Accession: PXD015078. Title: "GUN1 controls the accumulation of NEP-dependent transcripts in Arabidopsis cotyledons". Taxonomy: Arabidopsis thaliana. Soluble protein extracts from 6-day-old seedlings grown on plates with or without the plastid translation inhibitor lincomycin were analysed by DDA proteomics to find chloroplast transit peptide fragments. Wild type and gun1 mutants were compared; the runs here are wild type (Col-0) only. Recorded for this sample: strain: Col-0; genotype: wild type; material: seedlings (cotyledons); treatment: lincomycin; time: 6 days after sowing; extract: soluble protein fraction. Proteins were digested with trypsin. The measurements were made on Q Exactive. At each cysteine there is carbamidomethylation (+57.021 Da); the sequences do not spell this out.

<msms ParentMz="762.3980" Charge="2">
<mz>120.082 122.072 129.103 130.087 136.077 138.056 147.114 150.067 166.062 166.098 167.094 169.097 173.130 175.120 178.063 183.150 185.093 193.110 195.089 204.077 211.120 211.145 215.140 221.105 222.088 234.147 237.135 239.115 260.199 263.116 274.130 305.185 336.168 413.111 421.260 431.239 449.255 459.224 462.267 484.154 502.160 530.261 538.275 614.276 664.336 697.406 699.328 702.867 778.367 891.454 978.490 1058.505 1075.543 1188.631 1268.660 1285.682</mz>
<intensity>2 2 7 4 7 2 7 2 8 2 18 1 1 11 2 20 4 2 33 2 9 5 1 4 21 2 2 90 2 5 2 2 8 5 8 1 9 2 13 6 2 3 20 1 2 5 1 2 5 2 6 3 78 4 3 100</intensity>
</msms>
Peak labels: 1285.682 y12, 239.115 b2, 1075.543 y10, 183.150 int. PI-CO, 538.275 y10(2+), 462.267 y4, 175.120 y1, 211.120 a2, 449.255 b4, 336.168 b3, 421.260 a4, 978.490 y9, 778.367 y7, 211.145 int. PI, 1188.631 y11, 221.105 b2-H2O, 185.093 int. PS, 1268.660 y12-NH3, 891.454 y8, 702.867 y13-H2O(2+), 664.336 y6, 431.239 b4-H2O
Peptide call: THPIPSLNSDTSVR [0.99]
Mods: none
Elemental formula: C64H106N20O23
Calculated mass: 1522.7740 Da
Error: +4.9 ppm
Backbone bonds with an ion: 9 of 13
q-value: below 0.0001
From protein: GroES-like zinc-binding alcohol dehydrogenase family protein (T5P19_110, Q9LXZ4)
Position in protein: 29-42
Order taken from the database: T1-H2, S9-D10, T11-V13